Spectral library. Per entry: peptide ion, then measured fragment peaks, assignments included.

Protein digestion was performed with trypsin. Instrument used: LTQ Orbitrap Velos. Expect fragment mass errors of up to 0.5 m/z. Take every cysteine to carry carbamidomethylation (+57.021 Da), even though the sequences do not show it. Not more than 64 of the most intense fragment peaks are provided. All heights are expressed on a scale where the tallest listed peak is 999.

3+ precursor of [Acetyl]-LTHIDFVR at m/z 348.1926
m_z=110.10, intensity=16
m_z=120.06, intensity=25, id=imm F
m_z=128.08, intensity=163, id=a1+
m_z=129.11, intensity=17
m_z=136.02, intensity=23
m_z=175.12, intensity=43, id=y1+
m_z=183.18, intensity=20
m_z=195.11, intensity=19
m_z=211.16, intensity=41
m_z=229.15, intensity=36, id=a2+
m_z=239.12, intensity=72
m_z=240.19, intensity=24
m_z=254.30, intensity=21, id=b4++
m_z=274.19, intensity=100, id=y2+
m_z=283.81, intensity=34
m_z=288.40, intensity=30
m_z=291.24, intensity=20
m_z=302.54, intensity=24
m_z=303.22, intensity=28
m_z=304.18, intensity=31
m_z=305.18, intensity=16
m_z=311.74, intensity=297, id=b5++
m_z=320.35, intensity=16
m_z=323.86, intensity=24
m_z=325.34, intensity=156, id=y5++
m_z=326.80, intensity=30
m_z=329.67, intensity=289
m_z=331.00, intensity=21
m_z=332.20, intensity=44
m_z=333.02, intensity=152
m_z=333.79, intensity=57
m_z=336.15, intensity=24
m_z=336.87, intensity=18
m_z=338.04, intensity=19
m_z=338.92, intensity=29
m_z=339.88, intensity=30
m_z=342.30, intensity=33
m_z=352.28, intensity=17
m_z=358.17, intensity=21
m_z=371.42, intensity=18
m_z=376.25, intensity=124, id=b3-H2O+ or b6-H2O++
m_z=377.27, intensity=29
m_z=394.00, intensity=215, id=y6++
m_z=395.04, intensity=35
m_z=421.32, intensity=308, id=y3+
m_z=422.33, intensity=64, id=y3+ M+1
m_z=423.34, intensity=17
m_z=427.07, intensity=21
m_z=427.90, intensity=16
m_z=435.11, intensity=38
m_z=435.78, intensity=17
m_z=444.43, intensity=999, id=y7++
m_z=445.33, intensity=105
m_z=449.36, intensity=90
m_z=450.35, intensity=16
m_z=467.27, intensity=34
m_z=491.41, intensity=29
m_z=536.34, intensity=243, id=y4+
m_z=537.35, intensity=71, id=y4+ M+1
m_z=538.32, intensity=15
m_z=581.44, intensity=19
m_z=622.46, intensity=16
m_z=649.44, intensity=82, id=y5+
m_z=650.42, intensity=30, id=y5+ M+1
Posterior probability: 0.90